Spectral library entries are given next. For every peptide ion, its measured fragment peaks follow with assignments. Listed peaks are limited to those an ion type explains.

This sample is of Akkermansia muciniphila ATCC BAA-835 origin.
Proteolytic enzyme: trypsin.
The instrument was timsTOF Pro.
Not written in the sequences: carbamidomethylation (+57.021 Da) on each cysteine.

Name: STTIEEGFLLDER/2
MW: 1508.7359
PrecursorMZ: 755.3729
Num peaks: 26
272.1245 44 b3-H2O
290.1304 22 b3
304.1628 14 y2
344.1831 8 internal TIE
375.2260 16 a4
385.2069 45 b4-H2O
401.1712 9 y3-H2O
403.2181 21 b4
419.1859 22 y3
473.2241 8 internal TIEE
504.2647 7 a5
532.2665 76 b5
610.8107 10 y10^2+
611.3123 15 y10^2+ iso1
645.3541 69 y5
661.3002 11 b6
661.3405 13 y11^2+
718.3306 15 b7
792.4260 20 y6
847.3751 20 b8-H2O
849.4411 100 y7
865.3901 13 b8
960.4608 8 b9-H2O
978.4759 43 b9
1107.5294 57 y9
1509.7407 81 precursor
How sure: secure, 99%

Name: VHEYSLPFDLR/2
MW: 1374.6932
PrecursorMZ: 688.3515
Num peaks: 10
237.1336 3 b2
366.1789 4 b3
529.2377 5 b4
561.7784 3 y9-NH3^2+
630.3177 4 y5-NH3
647.3509 14 y5
711.3406 3 b6-H2O
1139.5704 5 y9
1276.6272 23 y10
1375.6901 100 precursor
How sure: secure, 99%

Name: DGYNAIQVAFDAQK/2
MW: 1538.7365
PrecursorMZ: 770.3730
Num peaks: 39
258.1433 3 y2-NH3
278.1108 4 internal YN
299.1673 4 internal NAI
308.1273 5 a3
318.1058 3 b3-H2O
334.1357 4 internal AFD
336.1168 9 b3
346.2097 6 y3
349.1489 5 internal YNA
433.1352 8 b4-NH3
450.1589 22 b4
461.2335 30 y4
493.1997 15 a5
503.1886 7 b5-H2O
504.1697 33 b5-NH3
510.2795 6 y9^2+
521.1962 94 b5
606.2863 10 a6
608.3016 41 y5
617.2542 25 b6-NH3
634.2808 54 b6
661.3226 4 y6-H2O
679.3371 87 y6
745.3099 11 b7-NH3
761.3618 3 precursor-H2O^2+
762.3353 16 b7
778.4058 62 y7
843.3879 9 b8-H2O
861.4092 20 b8
888.4634 5 y8-H2O
889.4328 22 y8-NH3
906.4649 100 y8
932.4391 4 b9
1019.5496 44 y9
1079.5033 3 b10
1090.5765 14 y10
1204.6307 5 y11
1367.6881 12 y12
1539.7408 63 precursor
How sure: secure, 99%

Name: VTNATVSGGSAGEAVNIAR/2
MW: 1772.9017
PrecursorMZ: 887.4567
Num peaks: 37
246.1577 4 y2
287.1356 2 internal TNA
297.1566 5 b3-H2O
358.2074 5 a4
359.2367 4 y3
386.2001 6 b4
469.2377 14 b5-H2O
473.2791 14 y4
487.2497 12 b5
551.2884 5 y12^2+
558.3253 3 a6
568.3069 22 b6-H2O
569.2952 6 b6-NH3
572.3482 6 y5
586.3185 23 b6
643.3884 9 y6
645.3560 3 a7
655.3456 6 b7-H2O
656.3276 2 b7-NH3
673.3511 9 b7
712.3607 5 b8-H2O
730.3680 5 b8
772.4182 2 y7
778.3934 2 y17-H2O^2+
829.4515 11 y8
837.9269 2 y18^2+
856.4094 5 b10-H2O
874.4257 5 b10
900.4871 10 y9
927.4603 5 b11-H2O
987.5119 5 y10
1044.5361 15 y11
1101.5652 10 y12
1188.5923 7 y13
1287.6771 5 y14
1573.7950 12 y17
1773.9036 100 precursor
How sure: secure, 99%

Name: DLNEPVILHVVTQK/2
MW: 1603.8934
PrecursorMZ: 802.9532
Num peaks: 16
229.1146 1 b2
343.1649 5 b3
376.2159 4 y3
472.2035 5 b4
475.2865 2 y4
668.3203 1 b6
711.4100 5 y6
824.5007 3 y7
937.5789 2 y8
1133.7026 12 y10
1262.7390 2 y11
1330.7349 1 b12
1359.7667 1 y12-NH3
1376.7819 9 y12
1489.8693 1 y13
1604.8933 100 precursor
How sure: secure, 99%